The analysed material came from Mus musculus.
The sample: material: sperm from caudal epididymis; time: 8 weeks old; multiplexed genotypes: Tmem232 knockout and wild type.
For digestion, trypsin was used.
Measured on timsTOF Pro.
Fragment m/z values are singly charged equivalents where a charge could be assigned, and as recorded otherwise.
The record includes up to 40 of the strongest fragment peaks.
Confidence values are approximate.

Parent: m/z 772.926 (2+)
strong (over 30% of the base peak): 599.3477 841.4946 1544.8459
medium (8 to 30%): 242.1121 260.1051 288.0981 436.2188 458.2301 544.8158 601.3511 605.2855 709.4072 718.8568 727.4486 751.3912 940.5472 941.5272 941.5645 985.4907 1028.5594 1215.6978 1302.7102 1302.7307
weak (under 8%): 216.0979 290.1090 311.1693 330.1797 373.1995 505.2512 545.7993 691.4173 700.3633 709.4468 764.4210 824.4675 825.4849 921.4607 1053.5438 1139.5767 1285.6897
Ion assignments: {"599.35": "y5", "727.45": "y6", "841.49": "y7", "940.55": "y8", "1215.70": "y10", "1302.71": "y11", "458.23": "b4", "605.29": "b5", "824.47": "y7-NH3", "1285.69": "y11-NH3", "1139.58": "b10-H2O", "764.42": "precursor-NH3^2", "1544.85": "precursor"}
Proposed peptide: EISQFVNKPNLQK (0.99)
Modified residues: none | Formula: C69H113N19O21 | Matched intensity: 56% | Cleavages seen: 7 of 12 | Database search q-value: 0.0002